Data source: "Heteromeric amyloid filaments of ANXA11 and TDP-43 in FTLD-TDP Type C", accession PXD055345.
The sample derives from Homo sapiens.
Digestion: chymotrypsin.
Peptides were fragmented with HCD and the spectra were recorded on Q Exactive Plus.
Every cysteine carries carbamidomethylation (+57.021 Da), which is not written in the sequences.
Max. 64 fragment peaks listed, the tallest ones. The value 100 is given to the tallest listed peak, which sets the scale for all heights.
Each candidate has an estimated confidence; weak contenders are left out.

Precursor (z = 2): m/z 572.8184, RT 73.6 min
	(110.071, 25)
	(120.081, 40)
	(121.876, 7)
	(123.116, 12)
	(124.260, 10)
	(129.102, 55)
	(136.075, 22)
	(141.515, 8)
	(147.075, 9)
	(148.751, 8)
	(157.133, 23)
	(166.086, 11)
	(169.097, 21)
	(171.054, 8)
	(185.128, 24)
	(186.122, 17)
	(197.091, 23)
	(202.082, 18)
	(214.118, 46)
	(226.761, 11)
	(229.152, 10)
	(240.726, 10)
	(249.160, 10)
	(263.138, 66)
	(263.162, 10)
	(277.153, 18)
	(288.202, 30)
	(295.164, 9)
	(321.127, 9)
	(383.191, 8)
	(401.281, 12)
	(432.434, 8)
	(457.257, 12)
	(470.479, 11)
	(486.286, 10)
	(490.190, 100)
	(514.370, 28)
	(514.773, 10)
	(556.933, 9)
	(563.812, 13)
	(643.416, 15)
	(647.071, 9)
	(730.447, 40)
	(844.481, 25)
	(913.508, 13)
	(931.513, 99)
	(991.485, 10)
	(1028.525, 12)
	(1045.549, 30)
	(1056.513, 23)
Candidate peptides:
* VNSNSELIRL (99%)
Mods: none; Elemental formula: C48H85N15O17; Theoretical neutral mass: 1143.6248 Da; Bonds covered: 8 of 9; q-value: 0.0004; Order not fixed by the main ion series: R9-L10
Assigned peaks: 288.202 y2, 401.281 y3, 514.370 y4, 643.416 y5, 730.447 y6, 844.481 y7, 931.513 y8, 1045.549 y9, 214.118 b2, 913.508 y8-H2O, 457.257 y8-H2O^2+, 1028.525 y9-NH3, 514.773 y9-NH3^2+, 197.091 b2-NH3, 186.122 a2, 563.812 precursor-H2O^2+